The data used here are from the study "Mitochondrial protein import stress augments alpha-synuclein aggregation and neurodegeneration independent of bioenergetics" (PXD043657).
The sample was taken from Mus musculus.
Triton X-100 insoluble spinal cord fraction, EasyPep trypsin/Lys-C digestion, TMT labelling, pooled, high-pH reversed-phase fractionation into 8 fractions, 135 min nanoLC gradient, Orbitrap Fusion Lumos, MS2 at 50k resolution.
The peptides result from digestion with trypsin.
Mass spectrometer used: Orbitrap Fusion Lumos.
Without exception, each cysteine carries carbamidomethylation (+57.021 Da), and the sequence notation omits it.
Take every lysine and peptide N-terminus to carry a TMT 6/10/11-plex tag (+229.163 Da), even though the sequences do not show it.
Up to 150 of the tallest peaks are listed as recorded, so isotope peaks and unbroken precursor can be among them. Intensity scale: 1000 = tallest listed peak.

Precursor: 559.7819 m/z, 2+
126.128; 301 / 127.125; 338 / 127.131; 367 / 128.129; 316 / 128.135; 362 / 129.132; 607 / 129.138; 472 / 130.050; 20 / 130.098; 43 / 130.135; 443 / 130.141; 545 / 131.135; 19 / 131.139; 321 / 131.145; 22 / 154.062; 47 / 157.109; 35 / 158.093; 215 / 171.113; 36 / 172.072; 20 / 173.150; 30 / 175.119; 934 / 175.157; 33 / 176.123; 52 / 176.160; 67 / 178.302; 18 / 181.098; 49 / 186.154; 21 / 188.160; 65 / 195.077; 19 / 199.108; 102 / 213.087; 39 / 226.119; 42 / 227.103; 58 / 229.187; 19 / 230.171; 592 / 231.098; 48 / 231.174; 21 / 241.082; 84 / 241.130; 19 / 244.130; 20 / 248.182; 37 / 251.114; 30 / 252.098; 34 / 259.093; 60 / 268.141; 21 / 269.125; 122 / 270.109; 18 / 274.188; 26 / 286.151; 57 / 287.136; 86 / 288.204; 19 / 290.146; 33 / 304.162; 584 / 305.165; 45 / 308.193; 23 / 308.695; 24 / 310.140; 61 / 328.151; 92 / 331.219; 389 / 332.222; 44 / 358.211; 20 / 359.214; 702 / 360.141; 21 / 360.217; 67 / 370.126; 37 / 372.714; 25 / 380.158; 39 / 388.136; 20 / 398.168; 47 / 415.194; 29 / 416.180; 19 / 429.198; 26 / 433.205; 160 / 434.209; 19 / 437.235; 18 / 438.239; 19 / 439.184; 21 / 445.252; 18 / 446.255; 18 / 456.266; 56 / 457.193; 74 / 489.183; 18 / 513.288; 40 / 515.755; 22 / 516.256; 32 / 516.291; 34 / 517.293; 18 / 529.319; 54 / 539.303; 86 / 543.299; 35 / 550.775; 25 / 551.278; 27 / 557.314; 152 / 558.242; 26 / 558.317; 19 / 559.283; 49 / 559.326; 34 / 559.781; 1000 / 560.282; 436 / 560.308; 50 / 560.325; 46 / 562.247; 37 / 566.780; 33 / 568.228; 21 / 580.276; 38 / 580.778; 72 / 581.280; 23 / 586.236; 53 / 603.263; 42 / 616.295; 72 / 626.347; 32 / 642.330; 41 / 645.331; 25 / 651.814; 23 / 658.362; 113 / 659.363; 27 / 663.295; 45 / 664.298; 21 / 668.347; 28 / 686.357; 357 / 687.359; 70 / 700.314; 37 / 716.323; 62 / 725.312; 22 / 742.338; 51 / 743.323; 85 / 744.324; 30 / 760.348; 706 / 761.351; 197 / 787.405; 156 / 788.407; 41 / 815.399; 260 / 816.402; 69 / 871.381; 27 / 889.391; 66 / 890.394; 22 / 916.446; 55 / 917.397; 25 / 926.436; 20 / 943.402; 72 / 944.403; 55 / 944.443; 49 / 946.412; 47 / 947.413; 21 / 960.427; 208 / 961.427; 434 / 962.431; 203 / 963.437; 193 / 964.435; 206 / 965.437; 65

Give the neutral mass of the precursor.
1117.549 Da, which is the difference m/z − 1.00728 multiplied by 2.

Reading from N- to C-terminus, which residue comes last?
R (arginine).

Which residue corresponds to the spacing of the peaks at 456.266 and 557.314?
Subtraction gives 101.048, which matches the residue mass of threonine (T) (101.048).

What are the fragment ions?
126.128 → reporter
127.125 → reporter
127.131 → reporter
128.129 → reporter
128.135 → reporter
129.132 → reporter
129.138 → reporter
130.135 → reporter
130.141 → reporter
131.135 → reporter
131.139 → reporter
131.145 → reporter
157.109 → y_1-H2O
158.093 → y_1-NH3
171.113 → int(PT-CO)
175.119 → y_1
176.123 → y_1 13C
181.098 → int(PT-H2O)
199.108 → int(PT)
213.087 → int(TE-H2O)
230.171 → tag ion
231.098 → int(TE)
231.174 → tag ion 13C
241.082 → int(EE-H2O)
259.093 → int(EE)
286.151 → y_2-H2O
287.136 → y_2-NH3
304.162 → y_2
305.165 → y_2 13C
310.140 → int(PTE-H2O)
328.151 → int(PTE)
331.219 → a_1
332.222 → a_1 13C
359.214 → b_1
360.141 → int(TEE)
360.217 → b_1 13C
370.126 → int(EEE-H2O)
388.136 → int(EEE)
415.194 → y_3-H2O
416.180 → y_3-NH3
433.205 → y_3
434.209 → y_3 13C
456.266 → b_2
457.193 → int(PTEE)
489.183 → int(TEEE)
529.319 → a_3
539.303 → b_3-H2O
550.775 → p-H2O^2+
551.278 → p-H2O^2+ 13C
557.314 → b_3
558.317 → b_3 13C
559.781 → p^2+
560.282 → p^2+ 13C
562.247 → y_4
586.236 → int(PTEEE)
658.362 → a_4
659.363 → a_4 13C
663.295 → y_5
664.298 → y_5 13C
668.347 → b_4-H2O
686.357 → b_4
687.359 → b_4 13C
742.338 → y_6-H2O
743.323 → y_6-NH3
744.324 → y_6-NH3 13C
760.348 → y_6
761.351 → y_6 13C
787.405 → a_5
788.407 → a_5 13C
815.399 → b_5
816.402 → b_5 13C
916.446 → a_6
926.436 → b_6-H2O
944.443 → b_6

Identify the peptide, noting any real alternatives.
EPTEEER, 99%

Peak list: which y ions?
y1, y2, y3, y4, y5 and y6.